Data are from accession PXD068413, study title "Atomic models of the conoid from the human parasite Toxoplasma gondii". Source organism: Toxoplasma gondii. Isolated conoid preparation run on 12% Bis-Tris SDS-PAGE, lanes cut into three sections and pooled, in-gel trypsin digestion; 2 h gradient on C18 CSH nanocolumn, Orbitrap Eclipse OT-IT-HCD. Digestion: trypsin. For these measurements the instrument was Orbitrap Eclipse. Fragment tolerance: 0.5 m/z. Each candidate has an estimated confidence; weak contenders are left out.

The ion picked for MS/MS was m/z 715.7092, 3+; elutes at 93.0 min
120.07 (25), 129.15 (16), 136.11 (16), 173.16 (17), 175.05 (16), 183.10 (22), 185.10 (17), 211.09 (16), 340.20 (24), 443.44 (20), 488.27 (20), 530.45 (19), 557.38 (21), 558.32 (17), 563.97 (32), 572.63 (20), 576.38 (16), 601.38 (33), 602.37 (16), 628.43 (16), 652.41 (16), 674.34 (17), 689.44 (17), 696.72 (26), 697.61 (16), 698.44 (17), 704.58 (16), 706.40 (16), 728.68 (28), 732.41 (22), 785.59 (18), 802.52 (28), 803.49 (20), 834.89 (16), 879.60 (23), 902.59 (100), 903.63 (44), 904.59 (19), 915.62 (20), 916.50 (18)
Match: KADM[+15.9949]LQVLQTVWDAVQQR (fairly confident, 90%)
Modifications: oxidation on M4
Formula: C93H153N27O29S
Calculated monoisotopic mass: 2144.1048 Da
Precursor error: +0.4 ppm
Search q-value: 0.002
Species: Toxoplasma gondii
Fragment assignments: 530.45 -> y4, 601.38 -> y5, 902.59 -> y7, 802.52 -> b7, 915.62 -> b8, 698.44 -> y6-H2O, 557.38 -> b5-H2O, 563.97 -> b10-H2O++, 602.37 -> y5 M+1, 903.63 -> y7 M+1